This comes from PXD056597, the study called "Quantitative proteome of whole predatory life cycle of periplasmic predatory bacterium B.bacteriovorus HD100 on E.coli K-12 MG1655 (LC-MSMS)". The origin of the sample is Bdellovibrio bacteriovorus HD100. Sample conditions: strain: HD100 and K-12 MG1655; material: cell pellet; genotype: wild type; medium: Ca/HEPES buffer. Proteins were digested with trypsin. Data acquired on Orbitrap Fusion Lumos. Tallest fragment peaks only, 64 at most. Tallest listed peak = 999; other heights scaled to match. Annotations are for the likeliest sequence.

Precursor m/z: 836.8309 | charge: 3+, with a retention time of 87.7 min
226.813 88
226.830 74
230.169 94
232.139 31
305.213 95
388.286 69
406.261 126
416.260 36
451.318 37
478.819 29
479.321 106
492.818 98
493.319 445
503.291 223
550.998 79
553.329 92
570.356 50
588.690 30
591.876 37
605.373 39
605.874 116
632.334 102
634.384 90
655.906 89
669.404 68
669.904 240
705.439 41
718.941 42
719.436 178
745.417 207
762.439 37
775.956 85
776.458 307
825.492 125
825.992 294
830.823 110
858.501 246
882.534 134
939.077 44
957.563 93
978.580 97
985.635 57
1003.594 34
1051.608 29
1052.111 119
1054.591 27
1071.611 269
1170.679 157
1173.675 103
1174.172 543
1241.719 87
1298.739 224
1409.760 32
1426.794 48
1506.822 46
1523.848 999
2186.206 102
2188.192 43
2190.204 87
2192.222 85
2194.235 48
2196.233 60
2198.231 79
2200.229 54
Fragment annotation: y2 = 232.139, y4 = 416.260, y5 = 503.291, y6 = 632.334, y7 = 745.417, y8 = 858.501, y9 = 957.563, y10 = 1071.611, y11 = 1170.679, y12 = 1241.719, y13 = 1298.739, y14 = 1426.794, y15 = 1523.848, y16 2+ = 978.580, y17 2+ = 1052.111, b1 = 406.261, b2 = 553.329, b3 = 985.635, b3 2+ = 493.319, b5 2+ = 605.874, b6 2+ = 634.384, b7 2+ = 669.904, b8 2+ = 719.436, b9 2+ = 776.458, b10 2+ = 825.992, b11 2+ = 882.534, b12 2+ = 939.077, b13 2+ = 1003.594, y10-NH3 = 1054.591, y14-NH3 = 1409.760, y15-NH3 = 1506.822, precursor-H2O 3+ = 830.823, whole tag = 305.213
Top candidate: [+304.2071]-TFK[+304.2071]PQGAVNVILESALGR
Posterior probability: 0.99
PTMs: a TMTpro tag on the N-terminus and a TMTpro tag on K3; Chemical formula: C101[13C]14H192N26[15N]4O31; Backbone bonds with an ion: 15 of 17; From protein: enoyl-CoA hydratase (Bd1836, Q6MM12); Position in protein: 214-231; Protein's organism: Bdellovibrio bacteriovorus; Residues the ladder does not order: A15-L16, G17-R18